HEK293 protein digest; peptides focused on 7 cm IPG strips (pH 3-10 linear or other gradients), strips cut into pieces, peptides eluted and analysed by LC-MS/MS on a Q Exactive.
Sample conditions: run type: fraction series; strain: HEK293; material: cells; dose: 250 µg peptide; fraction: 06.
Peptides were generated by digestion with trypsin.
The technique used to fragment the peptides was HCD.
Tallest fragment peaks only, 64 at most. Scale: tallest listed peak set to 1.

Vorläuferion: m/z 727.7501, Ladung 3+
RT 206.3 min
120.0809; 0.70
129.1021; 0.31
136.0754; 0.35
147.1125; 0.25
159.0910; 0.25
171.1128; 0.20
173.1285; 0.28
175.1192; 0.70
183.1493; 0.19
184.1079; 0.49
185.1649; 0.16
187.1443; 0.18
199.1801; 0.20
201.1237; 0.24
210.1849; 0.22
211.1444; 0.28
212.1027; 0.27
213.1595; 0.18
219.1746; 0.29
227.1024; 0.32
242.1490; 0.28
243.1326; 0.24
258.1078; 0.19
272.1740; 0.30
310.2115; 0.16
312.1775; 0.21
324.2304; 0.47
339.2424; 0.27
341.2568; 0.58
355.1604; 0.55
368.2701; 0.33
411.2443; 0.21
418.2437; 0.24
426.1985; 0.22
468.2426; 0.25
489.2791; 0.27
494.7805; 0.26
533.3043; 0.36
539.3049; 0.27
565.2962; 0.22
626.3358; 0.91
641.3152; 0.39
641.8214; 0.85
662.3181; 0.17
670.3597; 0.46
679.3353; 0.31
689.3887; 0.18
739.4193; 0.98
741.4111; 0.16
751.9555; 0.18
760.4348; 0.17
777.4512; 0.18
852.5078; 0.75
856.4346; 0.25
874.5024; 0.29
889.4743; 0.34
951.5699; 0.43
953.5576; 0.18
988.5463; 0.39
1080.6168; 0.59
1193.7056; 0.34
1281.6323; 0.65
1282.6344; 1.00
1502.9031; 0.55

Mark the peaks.
175.1192: y1
184.1079: a2
212.1027: b2
310.2115: internal PIV
312.1775: y2
324.2304: internal LPI
355.1604: internal PEQ
411.2443: y3
418.2437: y7-NH3++
468.2426: internal PEQL
539.3049: y4
565.2962: internal PPEQL
626.3358: y5
662.3181: b6-NH3
679.3353: b6
739.4193: y6
751.9555: y13++
852.5078: y7
889.4743: b8
951.5699: y8
988.5463: b9
1080.6168: y9
1193.7056: y10
1502.9031: y13

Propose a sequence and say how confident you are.
NPPEQLPIVLQ(deam)VLLSQVHR
Probability: 99%